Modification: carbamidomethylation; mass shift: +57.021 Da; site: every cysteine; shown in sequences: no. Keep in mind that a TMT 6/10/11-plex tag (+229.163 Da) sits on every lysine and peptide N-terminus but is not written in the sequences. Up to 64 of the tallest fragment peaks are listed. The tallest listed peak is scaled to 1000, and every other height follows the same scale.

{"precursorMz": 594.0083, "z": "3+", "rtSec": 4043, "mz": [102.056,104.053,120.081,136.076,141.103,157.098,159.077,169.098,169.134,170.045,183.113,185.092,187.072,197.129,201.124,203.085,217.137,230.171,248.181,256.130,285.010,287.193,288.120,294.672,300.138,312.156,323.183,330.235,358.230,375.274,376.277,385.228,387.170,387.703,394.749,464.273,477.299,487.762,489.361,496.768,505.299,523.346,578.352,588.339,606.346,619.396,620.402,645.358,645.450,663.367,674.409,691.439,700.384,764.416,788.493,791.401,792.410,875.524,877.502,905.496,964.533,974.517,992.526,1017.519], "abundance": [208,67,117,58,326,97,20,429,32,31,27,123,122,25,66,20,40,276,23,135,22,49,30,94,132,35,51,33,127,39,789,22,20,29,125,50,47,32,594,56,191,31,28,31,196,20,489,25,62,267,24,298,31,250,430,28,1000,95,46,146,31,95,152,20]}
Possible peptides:
1) GAFTGEISPAMIK (confidence 99%)
Elemental formula: C75[13C]8H136N16[15N]2O22S | Calculated mass: 1779.0006 Da | Matched intensity: 90% | Bonds covered: 12 of 12 | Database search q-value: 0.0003 | Organism: Oreochromis niloticus | Order not fixed by the main ion series: none
Interpreted peaks:
mz,ion
792.410,b6
376.277,y1
489.361,y2
620.402,y3
788.493,y5
169.098,internal PA
141.103,internal PA-CO
691.439,y4
230.171,tag ion
663.367,b5
764.416,a6
102.056,Imm-E
606.346,b4
505.299,b3
992.526,b8
905.496,b7
256.130,internal SPA
300.138,internal PAM
358.230,b2
394.749,y5(2+)
185.092,internal SP
187.072,internal GE
120.081,Imm-F
157.098,internal SP-CO
974.517,b8-H2O
875.524,y6
104.053,Imm-M
201.124,internal IS
287.193,b1
477.299,a3
877.502,a7
330.235,a2
588.339,precursor-NH3(3+)
964.533,a8
288.120,internal TGE
578.352,a4
183.113,internal IS-H2O
645.358,b5-H2O
674.409,y4-NH3
159.077,internal TG
387.170,internal SPAM
203.085,internal AM

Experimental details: Origin (species): Oreochromis niloticus niloticus. Tissue lysis in urea/SDS, reduction, alkylation, trypsin digestion, TMT labelling, pooling, high-pH reversed-phase fractionation, then nanoLC C18 with Q Exactive MS/MS (m/z 350-1300). Conditions of this sample: fraction: 5. Protease: trypsin. Setup: Q Exactive, HCD.